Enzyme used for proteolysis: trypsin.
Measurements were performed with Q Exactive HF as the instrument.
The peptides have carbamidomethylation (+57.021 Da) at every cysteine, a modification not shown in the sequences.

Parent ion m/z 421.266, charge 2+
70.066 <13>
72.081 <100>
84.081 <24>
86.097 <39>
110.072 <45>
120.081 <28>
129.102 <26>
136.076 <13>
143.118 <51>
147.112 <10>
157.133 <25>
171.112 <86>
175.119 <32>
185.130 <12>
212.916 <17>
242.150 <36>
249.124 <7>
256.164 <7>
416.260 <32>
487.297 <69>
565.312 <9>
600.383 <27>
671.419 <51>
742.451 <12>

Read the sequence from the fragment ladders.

The precursor has m/z 421.266 and charge 2+, which gives a neutral mass of 840.517 Da.

Reading from the C-terminal end, the y series starts at water plus a proton (19.018):
y1 175.119: +156.101 = R
y? 416.260: +241.141 = a gap that fits L/I + Q (order open)
y? 487.297: +71.037 = A
y? 600.383: +113.086 = L/I
y? 671.419: +71.036 = A
y? 742.451: +71.032 = A
Remainder from the last y ion to MH+: 99.07 = V

b ladder from the N-terminus, baseline proton = 1.007:
b2 171.112: +170.105 = a gap that fits A + V, or G + L/I (order open)
b3 242.150: +71.038 = A

Together the steps give VAALA[241.141 Da]R, with each open stretch written as its mass. Leu and Ile weigh the same, so both are written L.

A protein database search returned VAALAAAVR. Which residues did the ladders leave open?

The gap of 241.141 is AAV, calculated 241.143.
Whole peptide: calculated 840.518 Da, measured 840.517.

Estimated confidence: 0.99
Peak labels: {"imm. V": 72.081, "b2": 171.112, "y5": 487.297, "a2": 143.118, "y7": 671.419, "imm. L/I": 86.097, "b3": 242.150, "y4": 416.260, "y1": 175.119, "y6": 600.383, "int(AL-CO)": 157.133, "y8": 742.451, "int(AL)": 185.130, "int(AAL)": 256.164}